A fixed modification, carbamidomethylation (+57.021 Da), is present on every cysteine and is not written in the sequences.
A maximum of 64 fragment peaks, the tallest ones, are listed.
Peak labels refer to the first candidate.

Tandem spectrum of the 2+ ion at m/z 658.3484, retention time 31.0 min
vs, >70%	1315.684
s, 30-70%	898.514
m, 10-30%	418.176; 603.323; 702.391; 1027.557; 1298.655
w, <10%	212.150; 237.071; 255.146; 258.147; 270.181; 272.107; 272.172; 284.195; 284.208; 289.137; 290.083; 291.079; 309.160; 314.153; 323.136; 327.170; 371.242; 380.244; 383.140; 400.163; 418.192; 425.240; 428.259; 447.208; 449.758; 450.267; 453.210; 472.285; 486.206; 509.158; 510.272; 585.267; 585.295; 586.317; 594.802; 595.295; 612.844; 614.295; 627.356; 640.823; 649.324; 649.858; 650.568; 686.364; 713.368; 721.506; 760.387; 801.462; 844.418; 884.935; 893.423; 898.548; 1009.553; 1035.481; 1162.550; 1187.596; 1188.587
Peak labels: 255.146 -> y2-NH3, 272.107 -> b2-NH3, 272.172 -> y2, 289.137 -> b2, 371.242 -> y3, 400.163 -> b3-H2O, 418.176 -> b3, 425.240 -> int EPVV, 449.758 -> y8^2, 472.285 -> y4, 585.295 -> y10-H2O^2, 603.323 -> y5, 614.295 -> b5, 627.356 -> int PVVMTV, 702.391 -> y6, 713.368 -> b6, 801.462 -> y7, 844.418 -> b7, 898.514 -> y8, 1009.553 -> y9-H2O, 1027.557 -> y9, 1187.596 -> y10, 1315.684 -> prec
Best match: KCEPVVMTVPR
Estimated confidence: very strong, 99%
Molecular formula: C56H98N16O16S2 | Calculated mass: 1314.6788 Da | Intensity explained: 70% | Bonds covered: 9 of 10 | Order not fixed by the main ion series: P10-R11

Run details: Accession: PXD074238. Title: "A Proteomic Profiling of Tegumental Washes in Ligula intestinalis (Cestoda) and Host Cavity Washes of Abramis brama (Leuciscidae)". Recorded for this sample: extract: PBS wash with protease inhibitors. Enzyme: trypsin. Acquisition instrument: timsTOF Pro.